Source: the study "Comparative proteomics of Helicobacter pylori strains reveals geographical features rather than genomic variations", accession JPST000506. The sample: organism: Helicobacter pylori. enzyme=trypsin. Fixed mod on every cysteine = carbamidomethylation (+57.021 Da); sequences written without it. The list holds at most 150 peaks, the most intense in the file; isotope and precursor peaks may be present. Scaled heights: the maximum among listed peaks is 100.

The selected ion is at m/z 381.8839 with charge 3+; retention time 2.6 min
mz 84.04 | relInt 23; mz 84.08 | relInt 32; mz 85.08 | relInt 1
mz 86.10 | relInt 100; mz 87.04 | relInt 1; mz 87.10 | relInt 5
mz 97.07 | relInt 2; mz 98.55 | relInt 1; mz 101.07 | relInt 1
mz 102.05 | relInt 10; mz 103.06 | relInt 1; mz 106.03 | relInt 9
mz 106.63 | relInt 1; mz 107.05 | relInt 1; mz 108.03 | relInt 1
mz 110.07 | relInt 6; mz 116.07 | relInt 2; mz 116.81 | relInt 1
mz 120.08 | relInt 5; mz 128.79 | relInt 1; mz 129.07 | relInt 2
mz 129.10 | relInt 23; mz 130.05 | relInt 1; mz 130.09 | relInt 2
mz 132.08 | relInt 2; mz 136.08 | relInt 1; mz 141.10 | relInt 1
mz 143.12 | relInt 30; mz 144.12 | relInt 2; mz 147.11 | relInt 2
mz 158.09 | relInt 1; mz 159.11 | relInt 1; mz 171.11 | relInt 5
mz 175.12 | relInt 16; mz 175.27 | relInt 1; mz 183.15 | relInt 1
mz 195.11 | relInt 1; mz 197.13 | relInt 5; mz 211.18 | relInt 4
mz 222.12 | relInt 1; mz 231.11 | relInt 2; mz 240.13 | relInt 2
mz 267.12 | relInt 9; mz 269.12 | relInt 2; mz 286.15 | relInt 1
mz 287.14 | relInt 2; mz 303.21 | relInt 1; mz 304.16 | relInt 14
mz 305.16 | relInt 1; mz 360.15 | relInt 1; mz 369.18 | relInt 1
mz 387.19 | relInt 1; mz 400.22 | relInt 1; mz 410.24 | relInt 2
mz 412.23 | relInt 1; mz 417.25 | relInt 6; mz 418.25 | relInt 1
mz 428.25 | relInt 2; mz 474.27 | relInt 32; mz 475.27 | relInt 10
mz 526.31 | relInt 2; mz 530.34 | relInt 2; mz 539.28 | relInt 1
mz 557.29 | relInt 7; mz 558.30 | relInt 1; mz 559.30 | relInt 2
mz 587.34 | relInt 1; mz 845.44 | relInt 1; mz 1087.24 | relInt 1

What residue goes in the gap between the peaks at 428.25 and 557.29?
That is a gap of 129.04, so it matches glutamate (E) (residue mass 129.04).

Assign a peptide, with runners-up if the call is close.
GIKEELGLER, probability 0.99

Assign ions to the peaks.
175.12  y1
304.16  y2
417.25  y3
474.27  y4
845.44  y7
171.11  b2
428.25  b4
557.29  b5
158.09  y1-NH3
286.15  y2-H2O
287.14  y2-NH3
141.10  b3-H2O++
410.24  b4-H2O
539.28  b5-H2O
412.23  b8-NH3++
143.12  a2
369.18  internal KEE-H2O
387.19  internal KEE
84.04  immonium E-H2O
84.08  immonium K-NH3
86.10  immonium L/I
102.05  immonium E
85.08  immonium K-NH3 13C
87.10  immonium L/I 13C
103.06  immonium E 13C
144.12  a2 13C
305.16  y2 13C
418.25  y3 13C
475.27  y4 13C
558.30  b5 13C

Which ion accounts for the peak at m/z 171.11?
m/z 171.11: b2, the first 2 residues (GI), charge 1+.

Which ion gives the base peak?
m/z 86.10, ion immonium L/I, the immonium ion of leucine or isoleucine.

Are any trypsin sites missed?
1, namely after K3.